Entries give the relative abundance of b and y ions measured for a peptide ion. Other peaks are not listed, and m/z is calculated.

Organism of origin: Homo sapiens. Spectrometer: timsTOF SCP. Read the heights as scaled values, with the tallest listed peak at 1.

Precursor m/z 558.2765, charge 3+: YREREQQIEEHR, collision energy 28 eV
312.178  0.312 <y2>; 367.683  0.730 <b5++>; 431.712  1.000 <b6++>;
441.220  0.064 <y3>; 449.214  0.532 <b3>; 495.741  0.837 <b7++>;
570.263  0.582 <y4>; 612.808  0.163 <y9++>; 616.805  0.532 <b9++>;
681.326  0.958 <b10++>; 683.347  0.347 <y5>; 749.855  0.873 <b11++>;
939.464  0.695 <y7>; 1068.507  0.227 <y8>; 1361.644  0.354 <b10>

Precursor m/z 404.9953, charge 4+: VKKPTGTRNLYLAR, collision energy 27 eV
356.266  0.442 <b3>; 359.240  0.147 <y3>; 375.219  0.768 <y6++>;
522.303  0.706 <y4>; 532.304  1.000 <y9++>; 582.828  0.388 <y10++>;
631.354  0.651 <y11++>; 635.388  0.364 <y5>; 695.402  0.434 <y12++>

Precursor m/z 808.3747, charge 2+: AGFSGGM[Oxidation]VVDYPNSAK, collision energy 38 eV
420.188  1.000 <b5>; 477.209  0.449 <b6>; 516.278  0.927 <y5>;
679.341  0.651 <y6>; 723.313  0.550 <b8>; 794.368  1.000 <y7>;
893.436  0.449 <y8>; 1253.583  0.532 <y12>

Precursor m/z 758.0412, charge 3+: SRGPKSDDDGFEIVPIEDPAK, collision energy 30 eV
301.162  0.456 <b3>; 315.203  0.675 <y3>; 385.208  0.563 <y7++>;
422.201  0.617 <b8++>; 479.715  0.413 <b9++>; 526.310  0.398 <b5>;
581.760  0.364 <b11++>; 646.281  0.534 <b12++>; 702.823  0.495 <b13++>;
752.357  0.248 <b14++>; 769.409  1.000 <y7>; 868.477  0.199 <y8>;
979.461  0.311 <b18++>; 981.562  0.476 <y9>; 1110.604  0.330 <y10>

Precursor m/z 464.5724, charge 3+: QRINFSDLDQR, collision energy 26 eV
285.167  0.383 <b2>; 303.178  0.908 <y2>; 373.701  0.667 <b6++>;
398.251  0.347 <b3>; 418.204  0.589 <y3>; 487.756  0.815 <b8++>;
512.294  1.000 <b4>; 531.289  0.426 <y4>; 632.326  0.652 <y10++>;
646.315  0.964 <y5>; 659.362  0.652 <b5>; 733.348  0.511 <y6>;
746.394  0.631 <b6>; 861.421  0.631 <b7>; 880.416  0.418 <y7>;
974.505  0.347 <b8>

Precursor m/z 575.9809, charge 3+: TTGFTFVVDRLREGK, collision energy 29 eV
379.735  0.552 <y6++>; 407.193  0.448 <b4>; 536.317  0.709 <y9++>;
602.362  0.657 <y5>; 609.851  0.448 <y10++>; 660.375  0.884 <y11++>;
733.909  0.523 <y12++>; 761.904  0.128 <b13++>; 762.420  1.000 <y13++>;
812.944  0.832 <y14++>